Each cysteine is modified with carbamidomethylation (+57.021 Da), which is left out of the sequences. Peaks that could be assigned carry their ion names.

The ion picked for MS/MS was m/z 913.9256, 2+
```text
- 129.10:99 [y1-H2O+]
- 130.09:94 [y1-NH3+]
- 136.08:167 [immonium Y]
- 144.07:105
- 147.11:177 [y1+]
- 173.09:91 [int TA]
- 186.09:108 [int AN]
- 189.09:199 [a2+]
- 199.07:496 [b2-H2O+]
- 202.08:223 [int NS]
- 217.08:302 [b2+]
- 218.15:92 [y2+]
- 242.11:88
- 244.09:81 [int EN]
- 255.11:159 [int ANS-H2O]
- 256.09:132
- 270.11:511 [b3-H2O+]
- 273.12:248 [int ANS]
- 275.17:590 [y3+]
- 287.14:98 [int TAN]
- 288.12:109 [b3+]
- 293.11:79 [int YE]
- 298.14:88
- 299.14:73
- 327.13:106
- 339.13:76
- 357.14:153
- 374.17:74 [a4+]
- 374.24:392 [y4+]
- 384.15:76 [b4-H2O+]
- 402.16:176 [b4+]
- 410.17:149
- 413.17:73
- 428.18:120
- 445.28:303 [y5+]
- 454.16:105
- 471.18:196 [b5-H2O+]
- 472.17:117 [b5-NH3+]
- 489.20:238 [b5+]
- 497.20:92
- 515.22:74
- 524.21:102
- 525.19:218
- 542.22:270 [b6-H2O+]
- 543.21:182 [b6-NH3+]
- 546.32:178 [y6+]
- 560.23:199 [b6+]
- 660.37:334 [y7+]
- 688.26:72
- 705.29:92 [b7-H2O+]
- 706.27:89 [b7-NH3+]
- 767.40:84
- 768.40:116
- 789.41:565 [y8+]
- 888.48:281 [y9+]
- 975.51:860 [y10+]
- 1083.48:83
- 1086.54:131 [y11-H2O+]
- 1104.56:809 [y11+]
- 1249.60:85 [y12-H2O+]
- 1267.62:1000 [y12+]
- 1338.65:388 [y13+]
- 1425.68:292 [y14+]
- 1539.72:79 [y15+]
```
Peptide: DTANSAYESVENTAVGAK - almost certain
Modifications: none | Calculated mass: 1825.8330 Da | Precursor error: +2.0 ppm | Matched intensity: 84% | Bond coverage: 16 of 17 | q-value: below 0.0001 | Order not fixed by the main ion series: D1-T2

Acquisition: The protease here was trypsin. The spectra were recorded with HCD fragmentation.